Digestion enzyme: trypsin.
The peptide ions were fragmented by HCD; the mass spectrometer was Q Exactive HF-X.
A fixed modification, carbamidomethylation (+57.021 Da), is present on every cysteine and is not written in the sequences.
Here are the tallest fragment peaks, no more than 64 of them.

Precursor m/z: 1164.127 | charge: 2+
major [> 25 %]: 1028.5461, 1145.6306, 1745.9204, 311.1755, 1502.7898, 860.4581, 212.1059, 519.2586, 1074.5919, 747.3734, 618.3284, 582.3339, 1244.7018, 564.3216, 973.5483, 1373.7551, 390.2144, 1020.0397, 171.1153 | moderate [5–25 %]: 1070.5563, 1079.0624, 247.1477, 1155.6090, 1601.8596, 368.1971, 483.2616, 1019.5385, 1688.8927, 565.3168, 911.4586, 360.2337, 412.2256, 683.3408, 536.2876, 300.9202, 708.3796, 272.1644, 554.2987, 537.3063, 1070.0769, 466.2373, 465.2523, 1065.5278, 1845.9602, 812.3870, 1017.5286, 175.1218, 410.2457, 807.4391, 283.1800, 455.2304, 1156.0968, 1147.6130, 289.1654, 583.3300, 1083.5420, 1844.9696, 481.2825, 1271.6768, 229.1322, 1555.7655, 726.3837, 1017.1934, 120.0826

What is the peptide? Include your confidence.
- VATPNVGSVEEVATLLEVETNR, probability 99%

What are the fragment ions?
y19++ 1028.5461, y10+ 1145.6306, y16+ 1745.9204, PNV internal 311.1755, y13+ 1502.7898, y7+ 860.4581, PN internal 212.1059, y4+ 519.2586, y9+ 1074.5919, y6+ 747.3734, y5+ 618.3284, b6+ 582.3339, y11+ 1244.7018, b6-H2O+ 564.3216, y8+ 973.5483, y12+ 1373.7551, y3+ 390.2144, y19-NH3++ 1020.0397, b2+ 171.1153, y20-NH3++ 1070.5563, y20++ 1079.0624, parent-NH3++ 1155.6090, y14+ 1601.8596, PNVG internal 368.1971, b5+ 483.2616, y19-H2O++ 1019.5385, y15+ 1688.8927, TPNV internal 412.2256, b8-H2O+ 708.3796, b3+ 272.1644, PNVGSV internal 554.2987, b5-NH3+ 466.2373, b5-H2O+ 465.2523, b11-H2O+ 1065.5278, y17+ M+1 1845.9602, y1+ 175.1218, b9-H2O+ 807.4391, PNVGS internal 455.2304, y2+ 289.1654, b11+ 1083.5420, y17+ 1844.9696, b8+ 726.3837

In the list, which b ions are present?
b2, b3, b5, b6, b8 and b11.

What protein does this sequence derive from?
Proline--tRNA ligase (proS, A0A7Z8G4K5, Carnobacterium divergens), residues 255 to 276.

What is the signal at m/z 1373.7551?
The peak at m/z 1373.7551 is y12+: the last 12 residues (EVATLLEVETNR), charge 1+.

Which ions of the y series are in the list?
y1, y2, y3, y4, y5, y6, y7, y8, y9, y10, y11, y12, y13, y14, y15, y16, y17, y19 and y20.